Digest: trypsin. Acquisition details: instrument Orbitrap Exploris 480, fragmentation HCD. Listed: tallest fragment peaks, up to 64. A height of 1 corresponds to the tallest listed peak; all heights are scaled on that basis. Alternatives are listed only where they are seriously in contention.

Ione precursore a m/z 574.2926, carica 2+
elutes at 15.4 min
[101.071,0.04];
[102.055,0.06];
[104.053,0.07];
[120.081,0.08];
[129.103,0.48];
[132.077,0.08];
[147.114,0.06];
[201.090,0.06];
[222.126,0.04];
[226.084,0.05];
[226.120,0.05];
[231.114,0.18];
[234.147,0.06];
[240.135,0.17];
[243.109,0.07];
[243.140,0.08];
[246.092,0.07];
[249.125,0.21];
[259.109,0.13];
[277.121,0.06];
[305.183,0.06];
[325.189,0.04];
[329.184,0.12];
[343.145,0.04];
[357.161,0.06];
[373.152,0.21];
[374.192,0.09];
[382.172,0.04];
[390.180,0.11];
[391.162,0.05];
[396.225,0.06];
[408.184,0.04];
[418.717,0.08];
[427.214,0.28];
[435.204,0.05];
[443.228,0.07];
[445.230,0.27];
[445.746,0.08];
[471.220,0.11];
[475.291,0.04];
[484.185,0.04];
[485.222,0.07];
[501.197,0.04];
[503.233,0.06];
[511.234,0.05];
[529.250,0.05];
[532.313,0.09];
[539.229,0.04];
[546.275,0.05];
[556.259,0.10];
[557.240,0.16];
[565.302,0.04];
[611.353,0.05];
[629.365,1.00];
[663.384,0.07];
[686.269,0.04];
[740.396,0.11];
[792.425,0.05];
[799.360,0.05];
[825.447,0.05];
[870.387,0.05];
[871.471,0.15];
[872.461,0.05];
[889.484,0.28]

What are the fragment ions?
147.114 is y1, 234.147 is y2, 305.183 is y3, 475.291 is y5, 532.313 is y6, 629.365 is y7, 871.471 is y9, 277.121 is b2, 391.162 is b3, 129.103 is y1-H2O, 611.353 is y7-H2O, 740.396 is y8-NH3, 259.109 is b2-H2O, 373.152 is b3-H2O, 102.055 is a1, 249.125 is a2, 325.189 is int(PGGL), 329.184 is int(GLAS), 390.180 is int(FNQ), 396.225 is int(PGGLA), 101.071 is imm. Q, 120.081 is imm. F

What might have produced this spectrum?
1) EFNQPGGLASK, near certain, 99%